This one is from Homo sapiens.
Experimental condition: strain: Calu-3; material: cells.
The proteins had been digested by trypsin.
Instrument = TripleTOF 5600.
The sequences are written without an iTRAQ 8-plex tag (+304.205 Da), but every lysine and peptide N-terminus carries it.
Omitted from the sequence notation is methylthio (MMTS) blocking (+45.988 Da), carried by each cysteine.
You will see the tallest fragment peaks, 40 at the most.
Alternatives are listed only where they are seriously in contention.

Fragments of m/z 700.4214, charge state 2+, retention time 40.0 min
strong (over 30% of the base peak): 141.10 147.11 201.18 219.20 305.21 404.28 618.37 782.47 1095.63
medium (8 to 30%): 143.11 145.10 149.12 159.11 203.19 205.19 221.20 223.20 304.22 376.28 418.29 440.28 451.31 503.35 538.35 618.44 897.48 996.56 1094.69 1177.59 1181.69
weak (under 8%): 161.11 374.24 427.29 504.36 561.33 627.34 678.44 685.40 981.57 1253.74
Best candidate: VVDPFSK
Confidence: almost certain
Close rivals: n/a
Mods: only the fixed ones | Molecular formula: C51[13C]14H106N14[15N]2O17 | Monoisotopic mass: 1398.8332 Da | Explained intensity: 49% | Backbone bonds with an ion: 5 of 6 | Organism: Homo sapiens | Observed mass: 1398.828 Da | Residues the ladder does not order: P4-F5
Fragment assignments: 618.37 -> b3+, 404.28 -> b1+, 782.47 -> y4+, 305.21 -> intact tag, 503.35 -> b2+, 538.35 -> y2+, 451.31 -> y1+, 376.28 -> a1+, 996.56 -> y6+, 897.48 -> y5+